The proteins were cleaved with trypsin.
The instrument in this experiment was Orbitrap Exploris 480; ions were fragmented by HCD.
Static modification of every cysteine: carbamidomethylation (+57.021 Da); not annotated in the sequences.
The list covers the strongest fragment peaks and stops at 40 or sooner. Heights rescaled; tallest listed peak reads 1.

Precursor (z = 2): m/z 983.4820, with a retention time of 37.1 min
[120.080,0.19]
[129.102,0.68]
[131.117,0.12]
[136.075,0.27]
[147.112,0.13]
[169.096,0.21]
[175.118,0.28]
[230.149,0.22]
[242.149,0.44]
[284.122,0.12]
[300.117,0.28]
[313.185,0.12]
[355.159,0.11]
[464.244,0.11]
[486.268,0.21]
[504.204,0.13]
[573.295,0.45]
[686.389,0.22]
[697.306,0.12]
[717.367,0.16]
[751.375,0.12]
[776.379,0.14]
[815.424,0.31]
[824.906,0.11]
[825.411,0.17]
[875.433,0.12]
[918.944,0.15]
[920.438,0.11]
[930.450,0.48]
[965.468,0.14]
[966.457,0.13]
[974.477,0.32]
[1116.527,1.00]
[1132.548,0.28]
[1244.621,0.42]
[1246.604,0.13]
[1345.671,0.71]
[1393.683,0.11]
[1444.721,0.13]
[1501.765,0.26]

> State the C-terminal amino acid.
Arginine, symbol R.

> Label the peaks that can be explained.
175.118: y(1) | 573.295: y(5) | 686.389: y(6) | 815.424: y(7) | 930.450: y(8) | 1116.527: y(9) | 1244.621: y(10) | 1345.671: y(11) | 1444.721: y(12) | 1501.765: y(13) | 751.375: y(13)^2+ | 824.906: y(14)^2+ | 875.433: y(15)^2+ | 918.944: y(16)^2+ | 1393.683: b(12) | 300.117: b(3)-H2O | 504.204: b(5)-H2O | 974.477: prec-H2O^2+ | 230.149: int(TK) | 120.080: immonium F | 825.411: y(14)^2+ isotope

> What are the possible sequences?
{"ESTFGVTKWDELPETAR": "99%"}

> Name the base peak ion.
m/z 1116.527 corresponds to y(9), i.e. the last 9 residues (WDELPETAR), charge 1+.